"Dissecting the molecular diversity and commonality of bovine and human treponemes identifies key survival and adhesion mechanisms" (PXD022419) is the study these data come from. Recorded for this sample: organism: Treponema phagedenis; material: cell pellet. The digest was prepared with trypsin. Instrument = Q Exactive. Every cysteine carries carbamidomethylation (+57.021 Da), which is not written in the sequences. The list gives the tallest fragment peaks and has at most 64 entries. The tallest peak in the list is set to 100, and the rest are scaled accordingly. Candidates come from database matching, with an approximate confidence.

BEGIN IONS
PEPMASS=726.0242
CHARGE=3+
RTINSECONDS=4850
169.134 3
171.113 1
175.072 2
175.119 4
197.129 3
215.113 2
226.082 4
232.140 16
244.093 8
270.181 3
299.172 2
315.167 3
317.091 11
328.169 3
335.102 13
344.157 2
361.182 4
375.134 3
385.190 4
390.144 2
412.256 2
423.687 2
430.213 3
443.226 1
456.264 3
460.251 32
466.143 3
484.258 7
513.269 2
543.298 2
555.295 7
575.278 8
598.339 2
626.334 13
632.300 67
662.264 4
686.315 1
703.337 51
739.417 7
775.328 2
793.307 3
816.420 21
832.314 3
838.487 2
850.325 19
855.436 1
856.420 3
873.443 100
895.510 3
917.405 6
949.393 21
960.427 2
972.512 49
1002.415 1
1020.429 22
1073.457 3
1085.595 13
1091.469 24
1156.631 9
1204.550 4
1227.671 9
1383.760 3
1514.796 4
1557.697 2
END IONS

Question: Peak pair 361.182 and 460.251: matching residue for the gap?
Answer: A gap of 99.069 fits valine (V), residue mass 99.068.

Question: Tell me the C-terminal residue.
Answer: It is arginine (R).

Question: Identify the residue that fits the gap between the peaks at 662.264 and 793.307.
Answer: A residue mass of 131.040, that of methionine (M), matches the observed gap of 131.043.

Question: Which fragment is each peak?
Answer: 175.12: y1+; 232.14: y2+; 361.18: y3+; 460.25: y4+; 575.28: y5+; 632.30: y6+; 703.34: y7+; 816.42: y8+; 873.44: y9+; 972.51: y10+; 1085.60: y11+; 543.30: y11++; 1156.63: y12+; 1227.67: y13+; 1383.76: y15+; 1514.80: y16+; 175.07: b2+; 335.10: b3+; 466.14: b4+; 662.26: b6+; 793.31: b7+; 850.33: b8+; 949.39: b9+; 1020.43: b10+; 1091.47: b11+; 1204.55: b12+; 215.11: y2-NH3+; 344.16: y3-NH3+; 443.23: y4-NH3+; 686.32: y7-NH3+; 855.44: y9-H2O+; 856.42: y9-NH3+; 317.09: b3-H2O+; 832.31: b8-H2O+; 1002.42: b10-H2O+; 1073.46: b11-H2O+; 169.13: internal-PV-CO; 171.11: internal-VA; 197.13: internal-PV; 244.09: internal-AGD; 270.18: internal-IVG; 299.17: internal-GVAA; 328.17: internal-MPV; 385.19: internal-PVMG; 484.26: internal-PVMGV; 555.30: internal-PVMGVA

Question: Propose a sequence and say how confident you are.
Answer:
#1 SSCMPVMGVAAIVGLAGDVEGR (prob. 0.99)

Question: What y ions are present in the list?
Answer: y1, y2, y3, y4, y5, y6, y7, y8, y9, y10, y11, y12, y13, y15 and y16.